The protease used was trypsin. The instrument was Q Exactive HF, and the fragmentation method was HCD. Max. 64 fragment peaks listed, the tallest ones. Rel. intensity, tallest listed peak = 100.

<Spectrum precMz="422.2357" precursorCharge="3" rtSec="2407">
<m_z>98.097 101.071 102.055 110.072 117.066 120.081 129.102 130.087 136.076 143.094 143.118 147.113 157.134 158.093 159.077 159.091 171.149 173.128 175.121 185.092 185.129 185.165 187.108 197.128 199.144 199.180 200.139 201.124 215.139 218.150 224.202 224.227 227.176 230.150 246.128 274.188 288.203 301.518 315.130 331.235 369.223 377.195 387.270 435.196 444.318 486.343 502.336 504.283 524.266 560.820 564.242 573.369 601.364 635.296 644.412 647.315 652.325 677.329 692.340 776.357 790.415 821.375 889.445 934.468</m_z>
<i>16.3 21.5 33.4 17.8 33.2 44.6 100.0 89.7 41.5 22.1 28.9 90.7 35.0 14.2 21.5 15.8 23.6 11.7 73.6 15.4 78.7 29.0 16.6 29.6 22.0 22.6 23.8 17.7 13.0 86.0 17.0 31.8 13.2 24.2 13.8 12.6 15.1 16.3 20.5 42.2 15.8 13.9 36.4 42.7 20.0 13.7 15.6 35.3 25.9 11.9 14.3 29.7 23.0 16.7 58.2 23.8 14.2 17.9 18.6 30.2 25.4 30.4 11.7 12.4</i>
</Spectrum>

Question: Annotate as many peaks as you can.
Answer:
* 147.113 = y1 +K
* 218.150 = y2 +A
* 331.235 = y3 +L
* 444.318 = y4 +L
* 573.369 = y5 +E
* 504.283 = y8 2+ +RYD
* 560.820 = y9 2+ +I
* 692.340 = b5
* 821.375 = b6 +E
* 934.468 = b7 +L
* 129.102 = y1-H2O
* 130.087 = y1-NH3
* 200.139 = y2-H2O
* 201.124 = y2-NH3
* 117.066 = a1
* 230.150 = a2
* 435.196 = int. RYD
* 564.242 = int. RYDE
* 102.055 = imm(E)
* 136.076 = imm(Y)

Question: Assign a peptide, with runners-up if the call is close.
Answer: (cam)-SIRYDELLAK 85%; or anything else 15%

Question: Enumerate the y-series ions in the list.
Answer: y1, y2, y3, y4, y5, y8 and y9.

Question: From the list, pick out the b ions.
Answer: b5, b6 and b7.

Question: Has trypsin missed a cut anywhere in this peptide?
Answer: Missed sites: 1, after R3.

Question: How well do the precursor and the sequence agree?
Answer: Expected m/z 422.2347; deviation +2.3 ppm.